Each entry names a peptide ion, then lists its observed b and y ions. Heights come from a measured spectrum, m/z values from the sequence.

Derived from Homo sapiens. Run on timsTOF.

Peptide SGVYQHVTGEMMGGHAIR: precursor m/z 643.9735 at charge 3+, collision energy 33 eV
  610.342: 1.000 [y6]
  436.717: 0.674 [b8(2+)]
  741.382: 0.583 [y7]
  672.310: 0.517 [b6]
  762.364: 0.436 [y14(2+)]
  698.335: 0.414 [y13(2+)]
  496.299: 0.396 [y4]
  501.236: 0.396 [y9(2+)]
  872.423: 0.385 [y8]
  529.747: 0.374 [y10(2+)]
  1258.603: 0.337 [y12]
  371.195: 0.333 [y7(2+)]
  529.749: 0.333 [b10(2+)]
  580.271: 0.308 [y11(2+)]
  1058.487: 0.304 [y10]
  305.675: 0.300 [y6(2+)]
  1189.531: 0.289 [b11]
  929.448: 0.278 [b9]
  771.378: 0.260 [b7]
  843.896: 0.253 [y15(2+)]
  1058.490: 0.253 [b10]
  553.320: 0.242 [y5]
  893.430: 0.223 [y16(2+)]
  1395.662: 0.223 [y13]
  359.240: 0.209 [y3]
  872.426: 0.190 [b8]
  535.251: 0.168 [b5]
  1001.466: 0.128 [y9]
  1159.535: 0.077 [y11]

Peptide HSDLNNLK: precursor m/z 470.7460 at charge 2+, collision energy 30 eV
  803.426: 1.000 [y7]
  488.283: 0.299 [y4]
  601.367: 0.289 [y5]
  453.209: 0.267 [b4]
  340.125: 0.243 [b3]
  716.394: 0.235 [y6]

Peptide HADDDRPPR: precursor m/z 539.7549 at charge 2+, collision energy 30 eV
  525.326: 1.000 [y4]
  554.184: 0.802 [b5]
  369.224: 0.373 [y3]
  755.379: 0.362 [y6]
  941.444: 0.299 [y8]
  640.353: 0.288 [y5]
  710.285: 0.260 [b6]
  324.130: 0.220 [b3]

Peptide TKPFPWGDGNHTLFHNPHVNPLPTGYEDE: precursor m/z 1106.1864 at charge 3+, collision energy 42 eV
  1254.122: 1.000 [b22(2+)]
  810.315: 0.966 [y7]
  612.215: 0.932 [y5]
  1100.516: 0.880 [b10]
  1149.054: 0.880 [b20(2+)]
  1544.205: 0.812 [y27(2+)]
  1495.678: 0.744 [y26(2+)]
  923.399: 0.607 [y8]
  713.262: 0.573 [y6]
  1194.554: 0.539 [y21(2+)]
  1092.032: 0.444 [b19(2+)]
  1467.675: 0.427 [y13]
  1042.498: 0.419 [b18(2+)]
  929.452: 0.393 [b8]
  799.891: 0.359 [b14(2+)]
  474.271: 0.342 [b4]
  1353.172: 0.188 [b24(2+)]
  1020.452: 0.179 [y9]
  1134.495: 0.094 [y10]
  1109.022: 0.085 [y19(2+)]
  925.442: 0.077 [b16(2+)]

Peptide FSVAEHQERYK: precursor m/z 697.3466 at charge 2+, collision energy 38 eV
  860.437: 1.000 [y6]
  334.176: 0.988 [b3]
  405.213: 0.889 [b4]
  799.373: 0.766 [b7]
  534.256: 0.716 [b5]
  989.480: 0.716 [y7]
  1060.517: 0.654 [y8]